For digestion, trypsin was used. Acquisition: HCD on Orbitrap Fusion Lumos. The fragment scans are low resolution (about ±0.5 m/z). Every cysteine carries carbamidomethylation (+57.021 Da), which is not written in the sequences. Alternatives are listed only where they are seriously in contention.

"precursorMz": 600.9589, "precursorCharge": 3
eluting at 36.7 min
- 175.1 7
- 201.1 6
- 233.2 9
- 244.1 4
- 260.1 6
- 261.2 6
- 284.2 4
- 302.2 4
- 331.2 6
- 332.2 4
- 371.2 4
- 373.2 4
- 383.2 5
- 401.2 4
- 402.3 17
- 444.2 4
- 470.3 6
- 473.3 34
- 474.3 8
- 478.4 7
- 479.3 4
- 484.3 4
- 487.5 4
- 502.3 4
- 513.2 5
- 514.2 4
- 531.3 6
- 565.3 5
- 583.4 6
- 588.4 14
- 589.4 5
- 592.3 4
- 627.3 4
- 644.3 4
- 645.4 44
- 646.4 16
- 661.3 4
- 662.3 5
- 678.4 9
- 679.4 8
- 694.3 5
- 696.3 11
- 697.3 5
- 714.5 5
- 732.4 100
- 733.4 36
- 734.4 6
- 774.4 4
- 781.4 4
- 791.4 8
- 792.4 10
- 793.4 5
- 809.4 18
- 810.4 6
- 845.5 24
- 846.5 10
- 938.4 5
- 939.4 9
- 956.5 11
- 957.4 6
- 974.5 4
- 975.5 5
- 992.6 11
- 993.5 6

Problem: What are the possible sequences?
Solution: FSNESMIFISGDAGAVR - 99%

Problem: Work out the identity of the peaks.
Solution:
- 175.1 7 [y1]
- 201.1 6 [?]
- 233.2 9 [?]
- 244.1 4 [?]
- 260.1 6 [?]
- 261.2 6 [?]
- 284.2 4 [?]
- 302.2 4 [?]
- 331.2 6 [b3-H2O]
- 332.2 4 [?]
- 371.2 4 [?]
- 373.2 4 [?]
- 383.2 5 [?]
- 401.2 4 [?]
- 402.3 17 [y4]
- 444.2 4 [?]
- 470.3 6 [?]
- 473.3 34 [y5]
- 474.3 8 [y5 iso1]
- 478.4 7 [b4]
- 479.3 4 [?]
- 484.3 4 [?]
- 487.5 4 [?]
- 502.3 4 [?]
- 513.2 5 [?]
- 514.2 4 [?]
- 531.3 6 [?]
- 565.3 5 [b5]
- 583.4 6 [?]
- 588.4 14 [y6]
- 589.4 5 [y6 iso1]
- 592.3 4 [?]
- 627.3 4 [?]
- 644.3 4 [?]
- 645.4 44 [y7]
- 646.4 16 [y7 iso1]
- 661.3 4 [?]
- 662.3 5 [?]
- 678.4 9 [b6-H2O]
- 679.4 8 [?]
- 694.3 5 [?]
- 696.3 11 [b6]
- 697.3 5 [b6 iso1]
- 714.5 5 [?]
- 732.4 100 [y8]
- 733.4 36 [y8 iso1]
- 734.4 6 [?]
- 774.4 4 [?]
- 781.4 4 [?]
- 791.4 8 [b7-H2O]
- 792.4 10 [b7-NH3]
- 793.4 5 [b7-NH3 iso1]
- 809.4 18 [b7]
- 810.4 6 [b7 iso1]
- 845.5 24 [y9]
- 846.5 10 [y9 iso1]
- 938.4 5 [b8-H2O]
- 939.4 9 [b8-NH3]
- 956.5 11 [b8]
- 957.4 6 [b8 iso1]
- 974.5 4 [?]
- 975.5 5 [?]
- 992.6 11 [y10]
- 993.5 6 [y10 iso1]